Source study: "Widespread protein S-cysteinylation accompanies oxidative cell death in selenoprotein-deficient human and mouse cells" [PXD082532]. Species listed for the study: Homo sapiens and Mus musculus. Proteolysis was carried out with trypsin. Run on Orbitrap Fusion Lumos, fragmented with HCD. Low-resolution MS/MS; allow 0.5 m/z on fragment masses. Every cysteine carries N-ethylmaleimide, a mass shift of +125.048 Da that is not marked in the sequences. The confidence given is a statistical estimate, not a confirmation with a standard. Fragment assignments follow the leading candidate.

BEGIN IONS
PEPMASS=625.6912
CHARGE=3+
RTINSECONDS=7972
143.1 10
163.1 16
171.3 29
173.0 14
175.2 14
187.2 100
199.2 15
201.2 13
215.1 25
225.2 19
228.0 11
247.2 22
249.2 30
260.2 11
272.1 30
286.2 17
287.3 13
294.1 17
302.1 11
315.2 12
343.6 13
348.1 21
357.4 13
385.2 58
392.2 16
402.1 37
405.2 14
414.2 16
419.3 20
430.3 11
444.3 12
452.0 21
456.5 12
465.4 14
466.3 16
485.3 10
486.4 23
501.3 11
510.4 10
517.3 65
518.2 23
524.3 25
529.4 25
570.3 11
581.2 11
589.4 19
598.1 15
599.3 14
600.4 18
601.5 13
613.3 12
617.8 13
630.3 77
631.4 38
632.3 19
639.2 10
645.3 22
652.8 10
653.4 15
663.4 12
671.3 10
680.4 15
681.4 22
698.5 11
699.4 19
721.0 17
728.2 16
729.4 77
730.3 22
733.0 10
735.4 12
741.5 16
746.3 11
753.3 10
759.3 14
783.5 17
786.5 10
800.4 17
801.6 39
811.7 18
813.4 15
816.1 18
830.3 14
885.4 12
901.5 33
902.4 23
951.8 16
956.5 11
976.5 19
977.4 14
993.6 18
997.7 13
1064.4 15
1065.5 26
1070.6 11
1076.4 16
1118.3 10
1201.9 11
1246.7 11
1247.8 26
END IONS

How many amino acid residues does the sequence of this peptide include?
17 residues long.

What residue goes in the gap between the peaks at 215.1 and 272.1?
A residue mass of 57.0, that of glycine (G), matches the observed gap of 57.0.

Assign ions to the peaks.
175.2 [y1]; 187.2 [a2]; 215.1 [b2]; 272.1 [b3]; 385.2 [b4]; 402.1 [y3]; 466.3 [b5-H2O]; 517.3 [y4]; 518.2 [y4+i]; 589.4 [y10^2]; 613.3 [y5-NH3]; 630.3 [y5]; 631.4 [y5+i]; 680.4 [b7-H2O or b13^2]; 729.4 [y6]; 730.3 [y6+i]; 800.4 [y7]; 901.5 [y8]; 902.4 [y8+i]; 956.5 [b9-H2O]

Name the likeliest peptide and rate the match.
TLGLVDVLYTAVLDLNR
Posterior probability: 0.99
Could also be: none close